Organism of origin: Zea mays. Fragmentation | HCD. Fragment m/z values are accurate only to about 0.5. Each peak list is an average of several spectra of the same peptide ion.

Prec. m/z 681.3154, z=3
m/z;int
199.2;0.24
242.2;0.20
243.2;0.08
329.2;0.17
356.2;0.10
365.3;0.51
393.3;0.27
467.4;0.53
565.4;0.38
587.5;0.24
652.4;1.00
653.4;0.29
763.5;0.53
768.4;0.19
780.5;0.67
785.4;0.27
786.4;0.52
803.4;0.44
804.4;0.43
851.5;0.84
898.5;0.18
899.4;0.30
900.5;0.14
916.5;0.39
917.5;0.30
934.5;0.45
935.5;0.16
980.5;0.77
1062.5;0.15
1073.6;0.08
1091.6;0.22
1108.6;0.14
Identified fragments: b2-NH3 at 199.2, b3-H2O at 329.2, y3 at 365.3, y5 at 565.4, b10-H2O++ at 587.5, y6 at 652.4, y6 iso1 at 653.4, y7-NH3 at 763.5, y7 at 780.5, b7-H2O at 803.4, y8 at 851.5, b8-H2O at 916.5, b8 at 934.5, b8 iso1 at 935.5, y9 at 980.5, b9 at 1062.5, y10-NH3 at 1091.6, y10 at 1108.6
Sequences that fit: {"QSMHYSSLQEAQSSLSMK": "90%"}
Molecular formula: C84H136N24O31S2 | Share of listed intensity explained: 68% | Backbone bonds with an ion: 7 of 17 | Order not shown by the fragments: Q1-L8, S14-L15, S16-K18